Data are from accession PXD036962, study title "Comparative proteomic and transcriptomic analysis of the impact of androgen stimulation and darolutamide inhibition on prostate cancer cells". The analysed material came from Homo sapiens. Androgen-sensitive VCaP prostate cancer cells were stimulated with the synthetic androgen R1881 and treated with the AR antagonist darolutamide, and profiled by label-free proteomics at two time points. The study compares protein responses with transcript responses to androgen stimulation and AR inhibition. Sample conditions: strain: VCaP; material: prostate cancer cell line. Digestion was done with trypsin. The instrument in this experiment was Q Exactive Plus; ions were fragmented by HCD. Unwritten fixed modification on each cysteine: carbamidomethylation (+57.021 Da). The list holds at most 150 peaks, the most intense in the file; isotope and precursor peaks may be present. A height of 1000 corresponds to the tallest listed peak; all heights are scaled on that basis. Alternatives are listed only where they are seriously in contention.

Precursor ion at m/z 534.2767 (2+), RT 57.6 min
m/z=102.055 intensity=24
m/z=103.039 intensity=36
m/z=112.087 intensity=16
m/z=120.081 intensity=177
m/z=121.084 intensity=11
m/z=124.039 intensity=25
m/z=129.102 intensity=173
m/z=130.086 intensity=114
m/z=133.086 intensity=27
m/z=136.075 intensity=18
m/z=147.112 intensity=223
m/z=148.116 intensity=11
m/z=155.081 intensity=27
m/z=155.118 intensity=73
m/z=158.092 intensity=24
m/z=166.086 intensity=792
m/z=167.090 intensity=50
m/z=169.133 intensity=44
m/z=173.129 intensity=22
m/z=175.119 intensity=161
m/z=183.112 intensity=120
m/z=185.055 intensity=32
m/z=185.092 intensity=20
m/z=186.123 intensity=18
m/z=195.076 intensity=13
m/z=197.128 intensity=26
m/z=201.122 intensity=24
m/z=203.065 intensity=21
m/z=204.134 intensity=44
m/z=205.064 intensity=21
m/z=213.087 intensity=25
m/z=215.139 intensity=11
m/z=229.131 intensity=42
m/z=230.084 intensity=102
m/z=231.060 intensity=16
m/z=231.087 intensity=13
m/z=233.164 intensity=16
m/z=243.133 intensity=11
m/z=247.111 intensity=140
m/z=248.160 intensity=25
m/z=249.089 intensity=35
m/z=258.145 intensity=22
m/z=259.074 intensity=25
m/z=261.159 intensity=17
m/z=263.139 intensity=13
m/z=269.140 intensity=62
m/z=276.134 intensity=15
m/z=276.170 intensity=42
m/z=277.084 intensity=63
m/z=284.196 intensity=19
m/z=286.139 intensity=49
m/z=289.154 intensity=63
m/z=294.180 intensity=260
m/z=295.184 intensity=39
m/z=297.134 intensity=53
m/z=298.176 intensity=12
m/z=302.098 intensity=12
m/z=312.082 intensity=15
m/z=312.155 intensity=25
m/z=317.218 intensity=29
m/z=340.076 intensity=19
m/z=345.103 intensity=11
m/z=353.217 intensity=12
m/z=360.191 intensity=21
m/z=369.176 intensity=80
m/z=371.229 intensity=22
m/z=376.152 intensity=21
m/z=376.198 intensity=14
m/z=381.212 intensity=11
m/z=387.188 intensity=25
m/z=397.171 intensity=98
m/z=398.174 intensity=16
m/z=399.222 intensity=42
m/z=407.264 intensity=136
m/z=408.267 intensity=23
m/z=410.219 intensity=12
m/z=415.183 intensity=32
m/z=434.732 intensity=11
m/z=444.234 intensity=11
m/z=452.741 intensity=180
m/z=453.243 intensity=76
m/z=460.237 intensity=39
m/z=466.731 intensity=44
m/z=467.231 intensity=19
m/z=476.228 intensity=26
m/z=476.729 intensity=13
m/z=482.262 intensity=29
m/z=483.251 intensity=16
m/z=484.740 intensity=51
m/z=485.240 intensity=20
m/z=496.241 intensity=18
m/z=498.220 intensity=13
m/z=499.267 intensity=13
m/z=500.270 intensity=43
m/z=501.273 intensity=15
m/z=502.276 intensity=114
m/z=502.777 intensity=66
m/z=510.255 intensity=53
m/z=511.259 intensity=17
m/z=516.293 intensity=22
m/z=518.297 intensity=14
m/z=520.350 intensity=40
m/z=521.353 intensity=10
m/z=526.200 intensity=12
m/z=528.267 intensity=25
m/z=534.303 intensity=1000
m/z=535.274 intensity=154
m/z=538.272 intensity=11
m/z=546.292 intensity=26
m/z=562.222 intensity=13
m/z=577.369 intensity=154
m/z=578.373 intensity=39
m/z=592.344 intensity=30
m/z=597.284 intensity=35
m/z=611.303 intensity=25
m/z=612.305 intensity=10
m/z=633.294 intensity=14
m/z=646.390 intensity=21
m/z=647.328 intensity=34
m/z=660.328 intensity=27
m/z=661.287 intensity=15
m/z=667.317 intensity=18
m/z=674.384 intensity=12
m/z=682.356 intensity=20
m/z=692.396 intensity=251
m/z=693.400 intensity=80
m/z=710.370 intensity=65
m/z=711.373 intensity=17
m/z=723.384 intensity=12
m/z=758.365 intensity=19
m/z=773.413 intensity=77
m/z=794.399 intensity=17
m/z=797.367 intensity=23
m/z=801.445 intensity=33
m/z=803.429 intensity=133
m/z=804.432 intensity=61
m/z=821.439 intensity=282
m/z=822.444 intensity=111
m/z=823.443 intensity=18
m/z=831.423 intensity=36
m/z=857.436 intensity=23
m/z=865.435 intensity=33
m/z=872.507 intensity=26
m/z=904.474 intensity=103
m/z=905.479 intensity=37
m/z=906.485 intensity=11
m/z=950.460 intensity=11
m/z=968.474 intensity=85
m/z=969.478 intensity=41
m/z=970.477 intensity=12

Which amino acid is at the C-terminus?
Lysine, K.

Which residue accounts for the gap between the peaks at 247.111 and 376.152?
Taking the difference yields 129.041, in agreement with glutamate (E), residue mass 129.043.

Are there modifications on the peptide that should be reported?
Yes, namely oxidation on M2 and deamidation on N4.

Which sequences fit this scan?
VM(ox)EN(deam)GLLFK (99%)

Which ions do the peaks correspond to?
102.055 [Imm-E] | 120.081 [Imm-F] | 121.084 [Imm-F 13C] | 129.102 [y1-H2O] | 130.086 [y1-NH3] | 147.112 [y1] | 148.116 [y1 13C] | 183.112 [b2-CH4SO] | 247.111 [b2] | 276.170 [y2-H2O] | 284.196 [int GLL] | 286.139 [int N(deam)GL] | 294.180 [y2] | 295.184 [y2 13C] | 302.098 [int EN(deam)G] | 312.155 [b3-CH4SO] | 376.152 [b3] | 399.222 [int N(deam)GLL] | 407.264 [y3] | 408.267 [y3 13C] | 415.183 [int EN(deam)GL] | 452.741 [y8-CH4SO 2+] | 453.243 [y8-CH4SO 2+ 13C] | 476.228 [y8-NH3 2+] | 476.729 [y8-NH3 2+ 13C] | 484.740 [y8 2+] | 485.240 [y8 2+ 13C] | 502.276 [prec-CH4SO 2+] | 502.777 [prec-CH4SO 2+ 13C] | 520.350 [y4] | 521.353 [y4 13C] | 577.369 [y5] | 578.373 [y5 13C] | 597.284 [b6-CH4SO] | 661.287 [b6] | 692.396 [y6] | 693.400 [y6 13C] | 710.370 [b7-CH4SO] | 711.373 [b7-CH4SO 13C] | 803.429 [y7-H2O] | 804.432 [y7-H2O 13C] | 821.439 [y7] | 822.444 [y7 13C] | 823.443 [y7 13C2] | 857.436 [b8-CH4SO] | 904.474 [y8-CH4SO] | 905.479 [y8-CH4SO 13C] | 906.485 [y8-CH4SO 13C2] | 950.460 [y8-H2O] | 968.474 [y8] | 969.478 [y8 13C] | 970.477 [y8 13C2]